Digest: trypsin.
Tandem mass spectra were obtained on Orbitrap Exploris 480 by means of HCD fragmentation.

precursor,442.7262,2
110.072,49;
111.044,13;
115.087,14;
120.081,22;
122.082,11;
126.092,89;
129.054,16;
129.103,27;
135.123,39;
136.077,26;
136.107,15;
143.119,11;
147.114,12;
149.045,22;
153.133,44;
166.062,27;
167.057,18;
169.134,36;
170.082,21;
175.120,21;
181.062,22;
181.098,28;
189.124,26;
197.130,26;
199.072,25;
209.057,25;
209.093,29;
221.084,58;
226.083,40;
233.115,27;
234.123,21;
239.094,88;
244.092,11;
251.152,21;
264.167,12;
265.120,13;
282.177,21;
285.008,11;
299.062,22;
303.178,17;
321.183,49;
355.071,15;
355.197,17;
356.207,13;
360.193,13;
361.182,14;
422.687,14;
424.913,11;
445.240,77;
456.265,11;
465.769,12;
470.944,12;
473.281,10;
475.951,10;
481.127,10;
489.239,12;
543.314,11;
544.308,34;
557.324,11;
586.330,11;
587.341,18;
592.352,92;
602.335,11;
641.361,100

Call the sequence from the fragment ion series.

Neutral mass 883.438 Da (precursor m/z 442.7262, 2+).

y series, C-terminal residue first, counted from water plus a proton (19.018):
y1 153.133: +134.115 = K(+6.02)
y2 282.177: +129.044 = E
y3 445.240: +163.063 = Y
y4 544.308: +99.068 = V
y5 641.361: +97.053 = P
Going from the last y ion to the whole peptide (MH+): 243.08 = a gap (could be D + Q, or E + N, or G + W, in either order)

Together the steps give {243.08}PVYEK[Label:13C(6)], with each open stretch written as its mass.

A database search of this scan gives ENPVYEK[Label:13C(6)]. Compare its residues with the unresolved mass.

- EN: calculated 243.086, observed 243.08
Peptide mass: 883.438 Da (calculated).

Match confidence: near certain, 99%
Matched peaks: 135.123 (y1-H2O); 136.077 (Imm-Y); 136.107 (y1-NH3); 153.133 (y1); 226.083 (b2-H2O); 244.092 (b2); 264.167 (y2-H2O); 282.177 (y2); 321.183 (y5^2); 360.193 (internal PVY); 445.240 (y3); 544.308 (y4); 641.361 (y5)